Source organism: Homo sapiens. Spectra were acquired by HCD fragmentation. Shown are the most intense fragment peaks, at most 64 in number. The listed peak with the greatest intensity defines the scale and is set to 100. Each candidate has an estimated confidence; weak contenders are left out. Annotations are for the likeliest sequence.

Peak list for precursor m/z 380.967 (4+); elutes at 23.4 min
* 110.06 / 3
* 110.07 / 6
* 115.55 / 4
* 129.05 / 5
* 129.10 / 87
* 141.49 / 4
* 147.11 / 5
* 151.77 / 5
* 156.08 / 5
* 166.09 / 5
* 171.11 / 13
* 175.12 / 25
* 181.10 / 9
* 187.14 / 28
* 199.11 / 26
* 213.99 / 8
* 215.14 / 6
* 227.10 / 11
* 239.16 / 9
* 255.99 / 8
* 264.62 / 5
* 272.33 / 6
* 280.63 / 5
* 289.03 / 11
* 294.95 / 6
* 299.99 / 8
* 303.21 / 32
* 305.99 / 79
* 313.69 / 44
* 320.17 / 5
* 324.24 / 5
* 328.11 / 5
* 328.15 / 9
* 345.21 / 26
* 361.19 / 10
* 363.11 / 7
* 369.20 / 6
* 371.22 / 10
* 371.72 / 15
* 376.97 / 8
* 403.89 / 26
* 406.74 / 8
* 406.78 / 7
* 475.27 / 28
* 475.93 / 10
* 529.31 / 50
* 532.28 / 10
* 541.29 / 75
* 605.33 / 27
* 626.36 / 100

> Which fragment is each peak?
175.12 [y1] | 303.21 [y2] | 529.31 [y4] | 626.36 [y5] | 313.69 [y5(2+)] | 541.29 [y9(2+)] | 361.19 [y9(3+)] | 605.33 [y10(2+)] | 403.89 [y10(3+)] | 475.27 [y12(3+)] | 199.11 [b2] | 369.20 [y6-NH3(2+)] | 532.28 [y9-H2O(2+)] | 181.10 [b2-H2O] | 171.11 [a2] | 187.14 [internal-TL-CO] | 215.14 [internal-TL] | 227.10 [internal-PE] | 328.15 [internal-PET]

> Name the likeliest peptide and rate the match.
PTLKPETQPPEKR (99%)

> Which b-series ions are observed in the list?
b2.

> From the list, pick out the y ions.
y1, y2, y4, y5, y9, y10 and y12.

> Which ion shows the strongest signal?
For m/z 626.36, the assignment is y5: the last 5 residues (PPEKR), charge 1+.

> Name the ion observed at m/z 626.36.
That peak, m/z 626.36, is y5: the last 5 residues (PPEKR), charge 1+.